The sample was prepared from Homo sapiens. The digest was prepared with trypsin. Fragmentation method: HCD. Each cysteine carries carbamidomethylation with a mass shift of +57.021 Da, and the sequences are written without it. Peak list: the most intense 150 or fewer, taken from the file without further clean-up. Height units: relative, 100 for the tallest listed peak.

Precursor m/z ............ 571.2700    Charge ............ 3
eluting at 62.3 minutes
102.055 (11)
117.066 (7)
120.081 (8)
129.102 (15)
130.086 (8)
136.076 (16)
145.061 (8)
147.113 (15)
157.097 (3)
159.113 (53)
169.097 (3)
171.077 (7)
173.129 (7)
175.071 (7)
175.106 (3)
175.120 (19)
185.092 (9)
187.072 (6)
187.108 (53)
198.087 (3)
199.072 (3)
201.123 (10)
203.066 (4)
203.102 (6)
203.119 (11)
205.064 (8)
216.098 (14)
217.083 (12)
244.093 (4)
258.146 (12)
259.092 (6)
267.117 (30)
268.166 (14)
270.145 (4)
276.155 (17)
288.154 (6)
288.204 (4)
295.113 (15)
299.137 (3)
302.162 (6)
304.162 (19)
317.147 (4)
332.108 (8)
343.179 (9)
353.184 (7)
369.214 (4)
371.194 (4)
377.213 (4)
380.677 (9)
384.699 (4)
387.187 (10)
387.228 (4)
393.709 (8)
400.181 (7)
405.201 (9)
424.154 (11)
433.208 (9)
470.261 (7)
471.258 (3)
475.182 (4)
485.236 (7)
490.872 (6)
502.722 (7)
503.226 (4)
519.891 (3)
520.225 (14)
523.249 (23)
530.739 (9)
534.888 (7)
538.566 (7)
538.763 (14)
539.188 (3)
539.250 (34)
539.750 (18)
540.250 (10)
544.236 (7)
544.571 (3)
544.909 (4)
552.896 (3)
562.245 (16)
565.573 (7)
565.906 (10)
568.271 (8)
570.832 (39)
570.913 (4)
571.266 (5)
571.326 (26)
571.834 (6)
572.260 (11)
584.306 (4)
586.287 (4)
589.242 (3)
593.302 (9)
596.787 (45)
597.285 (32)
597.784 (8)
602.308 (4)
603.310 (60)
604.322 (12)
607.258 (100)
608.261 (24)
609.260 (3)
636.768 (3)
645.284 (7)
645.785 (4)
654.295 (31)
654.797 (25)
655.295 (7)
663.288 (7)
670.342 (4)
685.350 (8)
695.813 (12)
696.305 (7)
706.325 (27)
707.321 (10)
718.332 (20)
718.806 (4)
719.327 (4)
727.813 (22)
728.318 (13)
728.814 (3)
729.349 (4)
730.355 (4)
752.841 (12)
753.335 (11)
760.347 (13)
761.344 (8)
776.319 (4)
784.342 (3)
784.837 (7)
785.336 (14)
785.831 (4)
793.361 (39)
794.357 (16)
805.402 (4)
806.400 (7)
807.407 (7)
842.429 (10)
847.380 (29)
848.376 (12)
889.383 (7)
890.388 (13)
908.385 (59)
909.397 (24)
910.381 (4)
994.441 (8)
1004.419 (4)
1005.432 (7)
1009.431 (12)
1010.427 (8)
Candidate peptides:
1) VSVTTNTTDSVSDEEK (confidence 99%)
PTMs: none
Monoisotopic mass: 1710.7796 Da
Intensity explained: 35%
Backbone bonds with an ion: 12 of 15
Protein: Dual E2 ubiquitin-conjugating enzyme/E3 ubiquitin-protein ligase BIRC6 (BIRC6, Q9NR09)
Protein positions: 2944-2959
Protein's organism: Homo sapiens
Observed mass: 1710.788 Da
Residues whose order the peaks leave open: V1-S2, V3-T4, T5-N6
Peak labels: 147.113 y1+ | 276.155 y2+ | 405.201 y3+ | 203.102 y3++ | 520.225 y4+ | 607.258 y5+ | 706.325 y6+ | 793.361 y7+ | 908.385 y8+ | 1009.431 y9+ | 663.288 y12++ | 187.108 b2+ | 387.228 b4+ | 602.308 b6+ | 129.102 y1-H2O+ | 130.086 y1-NH3+ | 258.146 y2-H2O+ | 387.187 y3-H2O+ | 589.242 y5-H2O+ | 169.097 b2-H2O+ | 268.166 b3-H2O+ | 369.214 b4-H2O+ | 470.261 b5-H2O+ | 584.306 b6-H2O+ | 685.350 b7-H2O+ | 159.113 a2+ | 571.266 parent+++ | 270.145 int(SVT-H2O) | 288.154 int(SVT) | 299.137 int(TTN-H2O) | 317.147 int(TTN) | 332.108 int(SDE) | 102.055 immonium E | 608.261 y5+ M+1 | 609.260 y5+ M+2 | 794.357 y7+ M+1 | 909.397 y8+ M+1 | 1010.427 y9+ M+1